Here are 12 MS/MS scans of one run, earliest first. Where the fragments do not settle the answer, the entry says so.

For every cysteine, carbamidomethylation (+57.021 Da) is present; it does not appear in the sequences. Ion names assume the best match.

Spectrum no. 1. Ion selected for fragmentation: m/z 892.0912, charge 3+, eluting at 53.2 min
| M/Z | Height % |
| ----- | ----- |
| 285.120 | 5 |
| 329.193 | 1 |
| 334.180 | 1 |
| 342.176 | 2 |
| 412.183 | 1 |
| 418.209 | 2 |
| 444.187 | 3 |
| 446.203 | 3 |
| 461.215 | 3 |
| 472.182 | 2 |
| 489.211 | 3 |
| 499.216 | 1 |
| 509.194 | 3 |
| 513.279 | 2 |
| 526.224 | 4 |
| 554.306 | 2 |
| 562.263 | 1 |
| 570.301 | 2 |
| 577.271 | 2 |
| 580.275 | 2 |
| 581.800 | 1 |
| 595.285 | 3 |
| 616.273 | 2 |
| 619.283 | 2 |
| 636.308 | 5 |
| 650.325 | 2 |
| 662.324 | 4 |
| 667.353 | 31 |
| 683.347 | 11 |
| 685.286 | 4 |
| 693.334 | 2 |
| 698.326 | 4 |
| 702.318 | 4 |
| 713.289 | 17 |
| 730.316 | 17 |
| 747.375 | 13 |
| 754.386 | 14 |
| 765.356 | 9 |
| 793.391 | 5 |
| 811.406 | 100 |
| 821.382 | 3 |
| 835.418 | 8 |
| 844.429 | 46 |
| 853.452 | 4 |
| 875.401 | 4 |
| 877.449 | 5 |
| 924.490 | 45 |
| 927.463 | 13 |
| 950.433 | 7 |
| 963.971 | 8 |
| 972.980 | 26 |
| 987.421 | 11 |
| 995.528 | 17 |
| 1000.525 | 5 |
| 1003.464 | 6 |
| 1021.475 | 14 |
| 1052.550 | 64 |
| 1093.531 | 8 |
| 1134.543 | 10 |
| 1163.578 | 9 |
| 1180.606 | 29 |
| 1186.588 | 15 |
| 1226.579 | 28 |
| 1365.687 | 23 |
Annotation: 329.193 (y3 +GPR); 513.279 (y5 +P[Oxidation]A); 570.301 (y6 +G); 667.353 (y7 +P); 334.180 (y7^2); 754.386 (y8 +S); 811.406 (y9 +G); 924.490 (y10 +I); 995.528 (y11 +A); 1052.550 (y12 +G); 1180.606 (y13 +Q); 1365.687 (y15 +GQ); 683.347 (y15^2); 844.429 (y19^2); 972.980 (y22^2 +P[Oxidation]GS); 1093.531 (y25^2 +P[Oxidation]GA); 489.211 (b5); 730.316 (b8 +P[Oxidation]GA); 987.421 (b11 +P[Oxidation]GS); 650.325 (y7-NH3); 793.391 (y9-H2O); 1163.578 (y13-NH3); 581.800 (y13-H2O^2); 835.418 (y19-H2O^2); 963.971 (y22-H2O^2); 1226.579 (y28-H2O^2); 472.182 (b5-NH3); 713.289 (b8-NH3); 461.215 (a5); 702.318 (a8); 285.120 (P[Oxidation]GN internal); 412.183 (P[Oxidation]GAP[Oxidation]G internal); 499.216 (P[Oxidation]GAP[Oxidation]GS internal); 526.224 (P[Oxidation]GNP[Oxidation]GA internal)
Top hit: GFP[Oxidation]GNP[Oxidation]GAP[Oxidation]GSPGPAGQQGAIGSPGP[Oxidation]AGPR, very low, 20%; GFP[Oxidation]GNP[Oxidation]GAP[Oxidation]GSPGPAGQQGAIGSP[Oxidation]GPAGPR, very low, 15%
Positional isomers that this scan does not fully resolve.

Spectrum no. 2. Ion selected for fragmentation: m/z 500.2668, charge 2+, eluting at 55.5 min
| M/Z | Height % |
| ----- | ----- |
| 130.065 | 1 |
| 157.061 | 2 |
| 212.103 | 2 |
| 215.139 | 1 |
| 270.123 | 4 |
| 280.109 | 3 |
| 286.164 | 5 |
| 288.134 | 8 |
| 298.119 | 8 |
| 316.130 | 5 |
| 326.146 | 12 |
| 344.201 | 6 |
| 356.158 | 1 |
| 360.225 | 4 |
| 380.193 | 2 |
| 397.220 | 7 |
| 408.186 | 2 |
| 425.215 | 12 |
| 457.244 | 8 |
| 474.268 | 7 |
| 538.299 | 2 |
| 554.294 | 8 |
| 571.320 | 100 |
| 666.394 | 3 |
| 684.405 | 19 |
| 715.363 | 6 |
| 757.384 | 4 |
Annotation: 360.225 (y3 +NVK); 474.268 (y4 +N); 571.320 (y5 +P); 286.164 (y5^2); 684.405 (y6 +I); 316.130 (b2 +EW); 457.244 (y4-NH3); 554.294 (y5-NH3); 298.119 (b2-H2O); 288.134 (a2); 212.103 (PN internal); 326.146 (PNN internal); 425.215 (PNNV internal)
Top hit: EWIPNNVK, high, 99%
Molecular formula: C46H70N12O13
Calculated mass: 998.5185 Da
Cleavages seen: 4 of 7
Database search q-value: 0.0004
Order taken from the database: E1-W2, N6-K8

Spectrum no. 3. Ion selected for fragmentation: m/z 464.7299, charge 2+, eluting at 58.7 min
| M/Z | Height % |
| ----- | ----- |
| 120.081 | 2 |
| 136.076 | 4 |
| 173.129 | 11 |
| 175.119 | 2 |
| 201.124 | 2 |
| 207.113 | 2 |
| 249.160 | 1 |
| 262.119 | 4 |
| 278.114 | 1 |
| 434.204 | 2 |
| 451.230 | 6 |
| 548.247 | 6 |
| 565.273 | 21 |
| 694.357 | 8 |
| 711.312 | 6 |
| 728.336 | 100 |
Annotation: 175.119 (y1 +R); 451.230 (y3 +FE); 565.273 (y4 +N); 728.336 (y5 +Y); 201.124 (b2 +SL); 434.204 (y3-NH3); 548.247 (y4-NH3); 711.312 (y5-NH3); 173.129 (a2); 262.119 (NF internal); 278.114 (YN internal); 120.081 (immonium F); 136.076 (immonium Y)
Top hit: SLYNFER, high, 99%
Molecular formula: C42H61N11O13
Calculated mass: 927.4450 Da
Cleavages seen: 4 of 6
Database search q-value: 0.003
Order taken from the database: S1-L2, F5-E6

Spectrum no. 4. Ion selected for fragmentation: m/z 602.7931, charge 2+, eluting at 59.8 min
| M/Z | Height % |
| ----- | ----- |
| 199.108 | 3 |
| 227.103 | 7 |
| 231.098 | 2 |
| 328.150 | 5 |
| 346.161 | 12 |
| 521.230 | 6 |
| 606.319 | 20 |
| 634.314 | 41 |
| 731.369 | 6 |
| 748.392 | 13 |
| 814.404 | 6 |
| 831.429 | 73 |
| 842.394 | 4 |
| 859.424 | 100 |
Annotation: 346.161 (y3 +PET); 521.230 (b4); 634.314 (b5 +L); 731.369 (b6 +P); 859.424 (b7 +Q); 231.098 (y2-H2O); 328.150 (y3-H2O); 842.394 (b7-NH3); 606.319 (a5); 831.429 (a7); 199.108 (PE-CO internal); 227.103 (PE internal)
Top hit: RFCGLPQPET, fairly high, 90%
Molecular formula: C52H81N15O16S
Calculated mass: 1203.5706 Da
Cleavages seen: 4 of 9
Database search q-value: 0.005
Order taken from the database: R1-G4, P8-T10

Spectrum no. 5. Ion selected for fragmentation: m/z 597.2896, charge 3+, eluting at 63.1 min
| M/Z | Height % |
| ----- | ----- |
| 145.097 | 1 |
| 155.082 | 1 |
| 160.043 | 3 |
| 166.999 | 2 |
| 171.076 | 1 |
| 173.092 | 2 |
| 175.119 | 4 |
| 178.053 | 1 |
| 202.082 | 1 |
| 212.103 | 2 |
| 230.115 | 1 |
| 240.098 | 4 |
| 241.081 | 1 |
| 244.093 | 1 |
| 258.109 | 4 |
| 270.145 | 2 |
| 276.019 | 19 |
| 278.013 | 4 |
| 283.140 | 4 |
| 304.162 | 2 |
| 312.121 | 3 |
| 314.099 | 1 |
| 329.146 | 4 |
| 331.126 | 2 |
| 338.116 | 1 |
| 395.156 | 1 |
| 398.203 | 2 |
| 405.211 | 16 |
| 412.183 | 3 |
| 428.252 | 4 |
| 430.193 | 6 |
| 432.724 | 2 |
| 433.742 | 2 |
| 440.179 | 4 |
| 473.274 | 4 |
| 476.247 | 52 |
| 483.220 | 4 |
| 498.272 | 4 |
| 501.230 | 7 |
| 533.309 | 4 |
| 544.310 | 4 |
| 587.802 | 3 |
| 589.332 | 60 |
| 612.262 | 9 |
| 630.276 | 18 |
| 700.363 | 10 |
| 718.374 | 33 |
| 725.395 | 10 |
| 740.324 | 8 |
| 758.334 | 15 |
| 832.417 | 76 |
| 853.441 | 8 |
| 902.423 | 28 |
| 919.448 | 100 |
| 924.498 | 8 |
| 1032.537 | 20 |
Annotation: 175.119 (y1 +R); 304.162 (y2 +E); 405.211 (y3 +T); 476.247 (y4 +A); 589.332 (y5 +L); 718.374 (y6 +E); 832.417 (y7 +N); 919.448 (y8 +S); 1032.537 (y9 +L); 173.092 (b2 +AT); 430.193 (b4 +QQ[Deamidated]); 501.230 (b5 +A); 630.276 (b6 +E); 758.334 (b7 +Q); 230.115 (y4-NH3^2); 700.363 (y6-H2O); 902.423 (y8-NH3); 155.082 (b2-H2O); 283.140 (b3-H2O); 412.183 (b4-H2O); 483.220 (b5-H2O); 612.262 (b6-H2O); 740.324 (b7-H2O); 145.097 (a2); 202.082 (SN internal); 244.093 (NE internal); 258.109 (QQ[Deamidated] internal); 329.146 (QQ[Deamidated]A internal); 331.126 (SNE internal)
Top hit: ATQQ[Deamidated]AEQLSNELATER, fairly high, 95%
Molecular formula: C72H120N22O31
Calculated mass: 1788.8490 Da
Cleavages seen: 13 of 15
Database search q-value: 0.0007
Order taken from the database: A1-T2, Q3-Q4

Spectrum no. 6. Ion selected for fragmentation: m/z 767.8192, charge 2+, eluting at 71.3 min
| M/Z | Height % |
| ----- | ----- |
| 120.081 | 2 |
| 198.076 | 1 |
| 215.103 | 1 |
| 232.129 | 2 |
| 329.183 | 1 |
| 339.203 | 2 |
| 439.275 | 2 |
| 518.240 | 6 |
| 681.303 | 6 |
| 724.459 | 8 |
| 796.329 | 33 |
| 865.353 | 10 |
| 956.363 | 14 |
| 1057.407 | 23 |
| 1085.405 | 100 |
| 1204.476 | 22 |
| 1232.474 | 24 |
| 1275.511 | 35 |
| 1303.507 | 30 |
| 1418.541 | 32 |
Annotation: 232.129 (y2 +NV); 518.240 (b4); 681.303 (b5 +Y); 796.329 (b6 +D); 956.363 (b7 +C); 1085.405 (b8 +E); 1232.474 (b9 +F); 1303.507 (b10 +A); 215.103 (y2-NH3); 1057.407 (a8); 1204.476 (a9); 1275.511 (a10); 120.081 (immonium F)
Top hit: RMTEYDCEFANV, high, 99%
Molecular formula: C64H95N17O23S2
Calculated mass: 1533.6228 Da
Cleavages seen: 7 of 11
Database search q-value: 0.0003
Order taken from the database: R1-E4, N11-V12

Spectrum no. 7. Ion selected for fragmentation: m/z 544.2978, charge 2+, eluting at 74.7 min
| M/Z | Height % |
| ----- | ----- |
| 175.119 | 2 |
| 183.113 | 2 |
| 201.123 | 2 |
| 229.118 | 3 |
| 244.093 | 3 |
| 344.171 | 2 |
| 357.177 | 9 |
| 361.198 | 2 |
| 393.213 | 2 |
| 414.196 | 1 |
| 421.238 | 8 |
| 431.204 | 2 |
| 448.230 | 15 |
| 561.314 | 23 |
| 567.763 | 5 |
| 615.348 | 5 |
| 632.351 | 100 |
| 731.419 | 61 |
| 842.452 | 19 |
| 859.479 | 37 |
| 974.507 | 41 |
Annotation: 175.119 (y1 +R); 361.198 (y2 +W); 448.230 (y3 +S); 561.314 (y4 +L); 632.351 (y5 +A); 731.419 (y6 +V); 859.479 (y7 +Q); 974.507 (y8 +D); 229.118 (b2 +LD); 357.177 (b3 +Q); 344.171 (y2-NH3); 431.204 (y3-NH3); 842.452 (y7-NH3); 421.238 (y7-H2O^2); 201.123 (a2); 244.093 (DQ internal); 414.196 (DQVA internal)
Top hit: LDQVALSWR, high, 99%
Molecular formula: C49H78N14O14
Calculated mass: 1086.5822 Da
Cleavages seen: 8 of 8
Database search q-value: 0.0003
Order taken from the database: none

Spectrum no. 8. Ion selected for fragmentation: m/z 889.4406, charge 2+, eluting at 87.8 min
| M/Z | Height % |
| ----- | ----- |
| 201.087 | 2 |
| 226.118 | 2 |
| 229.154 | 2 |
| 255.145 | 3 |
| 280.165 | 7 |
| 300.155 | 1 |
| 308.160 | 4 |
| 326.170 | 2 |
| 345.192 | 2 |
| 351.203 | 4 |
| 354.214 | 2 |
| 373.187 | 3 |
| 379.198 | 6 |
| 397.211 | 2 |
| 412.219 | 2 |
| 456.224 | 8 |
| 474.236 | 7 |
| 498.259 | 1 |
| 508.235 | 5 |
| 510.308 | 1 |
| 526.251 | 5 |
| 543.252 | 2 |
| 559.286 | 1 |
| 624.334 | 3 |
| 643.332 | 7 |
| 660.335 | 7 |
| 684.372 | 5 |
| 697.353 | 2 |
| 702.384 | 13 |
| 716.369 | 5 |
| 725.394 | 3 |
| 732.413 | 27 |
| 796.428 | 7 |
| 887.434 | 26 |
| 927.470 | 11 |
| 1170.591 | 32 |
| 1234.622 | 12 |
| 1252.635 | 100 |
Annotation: 255.145 (y2 +HV); 354.214 (y3 +V); 510.308 (y5 +GV); 725.394 (y7 +TN); 796.428 (y8 +A); 927.470 (y9 +M); 1252.635 (y12 +PDI); 326.170 (b3 +EPV); 397.211 (b4 +A); 526.251 (b5 +E); 1234.622 (y12-H2O); 308.160 (b3-H2O); 379.198 (b4-H2O); 508.235 (b5-H2O); 498.259 (a5); 201.087 (AE internal); 300.155 (VAE internal)
Top hit: EPVAEPDIMATNGVVHV, high, 99%
Molecular formula: C77H124N20O26S
Calculated mass: 1776.8716 Da
Cleavages seen: 9 of 16
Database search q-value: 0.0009
Order taken from the database: E1-V3, P6-I8, T11-N12, G13-V14, H16-V17

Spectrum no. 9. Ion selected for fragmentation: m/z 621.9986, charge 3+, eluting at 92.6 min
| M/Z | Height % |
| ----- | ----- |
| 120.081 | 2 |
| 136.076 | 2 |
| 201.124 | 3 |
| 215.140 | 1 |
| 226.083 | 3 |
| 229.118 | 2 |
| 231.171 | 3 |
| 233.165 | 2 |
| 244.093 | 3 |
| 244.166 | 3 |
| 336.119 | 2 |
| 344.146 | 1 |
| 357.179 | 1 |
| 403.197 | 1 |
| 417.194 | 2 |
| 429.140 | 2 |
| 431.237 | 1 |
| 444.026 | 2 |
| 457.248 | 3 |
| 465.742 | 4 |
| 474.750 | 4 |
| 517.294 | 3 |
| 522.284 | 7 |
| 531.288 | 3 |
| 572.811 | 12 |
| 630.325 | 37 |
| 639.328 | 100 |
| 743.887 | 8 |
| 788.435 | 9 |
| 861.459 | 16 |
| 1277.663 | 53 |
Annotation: 231.171 (y2 +LV); 201.124 (b2 +LS); 861.459 (b8); 431.237 (b8^2); 474.750 (b9^2 +S); 531.288 (b10^2 +L); 1277.663 (b12 +TD); 639.328 (b12^2); 465.742 (b9-H2O^2); 522.284 (b10-H2O^2); 572.811 (b11-H2O^2); 630.325 (b12-H2O^2); 743.887 (b14-H2O^2); 244.166 (a3); 215.140 (TL internal); 226.083 (NE-H2O internal); 229.118 (DI internal); 244.093 (NE internal); 357.179 (INE internal)
Top hit: LSAHTHTLSLTDINELV, fairly high, 90%
Molecular formula: C81H134N22O28
Calculated mass: 1862.9738 Da
Cleavages seen: 6 of 16
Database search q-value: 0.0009
Order taken from the database: L1-S2, A3-L8, T11-D12, I13-E15, L16-V17

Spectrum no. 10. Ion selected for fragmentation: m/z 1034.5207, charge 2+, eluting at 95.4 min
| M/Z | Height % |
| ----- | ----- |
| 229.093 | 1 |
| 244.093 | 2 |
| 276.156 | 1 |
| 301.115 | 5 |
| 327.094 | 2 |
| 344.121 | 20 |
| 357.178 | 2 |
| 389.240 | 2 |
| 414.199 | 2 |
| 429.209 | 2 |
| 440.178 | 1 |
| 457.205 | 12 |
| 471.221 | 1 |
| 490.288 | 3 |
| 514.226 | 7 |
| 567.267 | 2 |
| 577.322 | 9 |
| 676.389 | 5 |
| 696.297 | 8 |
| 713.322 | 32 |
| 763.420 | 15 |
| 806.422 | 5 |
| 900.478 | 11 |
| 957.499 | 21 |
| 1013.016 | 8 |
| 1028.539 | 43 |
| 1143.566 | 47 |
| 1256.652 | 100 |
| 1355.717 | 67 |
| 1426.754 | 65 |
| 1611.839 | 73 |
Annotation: 276.156 (y2 +EK); 389.240 (y3 +L); 490.288 (y4 +T); 577.322 (y5 +S); 676.389 (y6 +V); 763.420 (y7 +S); 900.478 (y8 +H); 957.499 (y9 +G); 1028.539 (y10 +A); 1143.566 (y11 +D); 1256.652 (y12 +L); 1355.717 (y13 +V); 1426.754 (y14 +A); 1611.839 (y16 +GQ); 806.422 (y16^2); 229.093 (b2 +[Carbamyl]-GQ); 344.121 (b3 +D); 457.205 (b4 +L); 514.226 (b5 +G); 713.322 (b7 +QA); 327.094 (b3-NH3); 440.178 (b4-NH3); 696.297 (b7-NH3); 429.209 (a4); 244.093 (QD internal); 357.178 (QDL internal); 414.199 (QDLG internal)
Top hit: [Carbamyl]-GQDLGQAVLDAGHSVSTLEK, medium, 70%

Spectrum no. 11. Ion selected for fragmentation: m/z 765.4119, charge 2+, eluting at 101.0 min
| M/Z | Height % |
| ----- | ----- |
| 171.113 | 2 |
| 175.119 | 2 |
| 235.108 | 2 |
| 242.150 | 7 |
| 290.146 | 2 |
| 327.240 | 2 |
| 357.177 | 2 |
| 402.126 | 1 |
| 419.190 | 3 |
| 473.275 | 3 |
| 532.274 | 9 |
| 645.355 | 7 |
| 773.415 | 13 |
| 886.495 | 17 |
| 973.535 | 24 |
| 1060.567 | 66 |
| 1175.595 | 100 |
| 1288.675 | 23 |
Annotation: 175.119 (y1 +R); 290.146 (y2 +D); 419.190 (y3 +E); 532.274 (y4 +L); 645.355 (y5 +L); 773.415 (y6 +Q); 886.495 (y7 +L); 973.535 (y8 +S); 1060.567 (y9 +S); 1175.595 (y10 +N[Deamidated]); 1288.675 (y11 +L); 171.113 (b2 +LG); 242.150 (b3 +A); 357.177 (GALN[Deamidated] internal)
Top hit: LGALN[Deamidated]SSLQLLEDR, high, 99%
Molecular formula: C65H112N18O24
Calculated mass: 1528.8097 Da
Cleavages seen: 12 of 13
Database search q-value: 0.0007
Order taken from the database: L1-G2

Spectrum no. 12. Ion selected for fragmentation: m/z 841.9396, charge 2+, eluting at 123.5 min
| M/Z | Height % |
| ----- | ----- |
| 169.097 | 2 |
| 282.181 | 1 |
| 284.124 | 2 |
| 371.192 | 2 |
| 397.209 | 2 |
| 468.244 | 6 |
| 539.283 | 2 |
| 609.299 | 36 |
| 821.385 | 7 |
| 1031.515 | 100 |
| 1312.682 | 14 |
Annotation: 609.299 (y5); 821.385 (y7 +PD); 1031.515 (y9 +PI); 1312.682 (y12 +PAI); 371.192 (b3 +[Carbamyl]-VLD); 468.244 (b4 +P); 539.283 (b5 +A); 169.097 (PA internal); 282.181 (PAI internal); 284.124 (DPA internal); 397.209 (LDPA internal)
Top hit: [Carbamyl]-VLDPAIPIPDPYSSR, low, 40%

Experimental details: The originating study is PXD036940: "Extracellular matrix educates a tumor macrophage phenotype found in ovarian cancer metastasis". This one is from Homo sapiens. The study asks whether the tumor extracellular matrix directly educates tumor-associated macrophage phenotypes in ovarian cancer omental metastasis. Patient metastatic tissues were decellularized, and their ECM composition was profiled by ECM-focused proteomics; these profiles were grouped into ECM composition groups and related to disease score and immune cell counts. Monocytes were then cultured on the decellularized tissues. The sample: clinical group: ovarian cancer metastasis; extract: ECM enrichment, urea solubilization, trypsin digest. Digest: trypsin. Spectra were acquired on Q Exactive.